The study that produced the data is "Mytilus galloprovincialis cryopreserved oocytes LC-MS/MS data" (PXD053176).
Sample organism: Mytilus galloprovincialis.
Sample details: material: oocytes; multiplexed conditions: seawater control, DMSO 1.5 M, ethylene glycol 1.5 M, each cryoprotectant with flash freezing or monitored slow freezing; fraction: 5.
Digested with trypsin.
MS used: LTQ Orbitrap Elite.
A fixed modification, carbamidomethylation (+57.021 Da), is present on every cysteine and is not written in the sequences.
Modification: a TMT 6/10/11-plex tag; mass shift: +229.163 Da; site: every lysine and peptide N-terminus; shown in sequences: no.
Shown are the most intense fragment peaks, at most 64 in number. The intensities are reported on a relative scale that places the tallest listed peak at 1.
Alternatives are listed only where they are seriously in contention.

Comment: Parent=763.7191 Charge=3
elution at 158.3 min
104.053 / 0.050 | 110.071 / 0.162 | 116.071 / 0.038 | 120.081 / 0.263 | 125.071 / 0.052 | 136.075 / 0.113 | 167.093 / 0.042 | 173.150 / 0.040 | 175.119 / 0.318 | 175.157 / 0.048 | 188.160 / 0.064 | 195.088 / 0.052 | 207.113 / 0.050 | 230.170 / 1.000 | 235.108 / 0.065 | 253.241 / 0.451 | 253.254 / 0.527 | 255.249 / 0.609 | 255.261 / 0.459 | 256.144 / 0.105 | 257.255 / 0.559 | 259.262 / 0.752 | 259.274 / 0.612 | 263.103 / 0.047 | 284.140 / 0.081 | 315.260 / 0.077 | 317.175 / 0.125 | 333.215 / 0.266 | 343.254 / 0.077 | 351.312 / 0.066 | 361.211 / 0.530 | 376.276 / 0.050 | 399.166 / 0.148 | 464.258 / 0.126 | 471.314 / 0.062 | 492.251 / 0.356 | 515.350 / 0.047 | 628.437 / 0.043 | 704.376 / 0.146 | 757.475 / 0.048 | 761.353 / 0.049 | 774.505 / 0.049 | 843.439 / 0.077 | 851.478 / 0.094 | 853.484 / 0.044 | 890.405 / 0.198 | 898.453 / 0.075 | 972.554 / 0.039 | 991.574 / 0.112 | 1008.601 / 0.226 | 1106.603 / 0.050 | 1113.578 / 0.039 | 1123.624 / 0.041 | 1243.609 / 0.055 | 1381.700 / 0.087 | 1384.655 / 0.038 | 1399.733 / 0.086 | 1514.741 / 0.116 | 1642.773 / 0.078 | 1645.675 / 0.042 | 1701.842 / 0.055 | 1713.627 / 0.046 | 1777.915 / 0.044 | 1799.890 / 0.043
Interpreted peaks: {"175.119": "y1", "774.505": "y4", "1008.601": "y6", "1123.624": "y7", "1399.733": "y9", "1514.741": "y10", "361.211": "b1", "492.251": "b2", "890.405": "b5", "515.350": "y2-NH3", "628.437": "y3-NH3", "757.475": "y4-NH3", "991.574": "y6-NH3", "1106.603": "y7-NH3", "333.215": "a1", "464.258": "a2", "399.166": "int PWD", "104.053": "imm(M)", "120.081": "imm(F)", "136.075": "imm(Y)", "230.170": "tag ion"}
Suggested sequence: MMPWDEFDAYELKR
Certainty: 0.99
Chemical formula: C99[13C]8H159N21[15N]2O28S2 | Precursor mass error: -0.9 ppm | Share of listed intensity explained: 40% | Bonds covered: 8 of 13 | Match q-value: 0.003 | Neutral mass: 2288.135 Da | Cleavage: one end was not made by the enzyme | Order not fixed by the main ion series: P3-W4, E6-F7, A9-Y10, E11-K13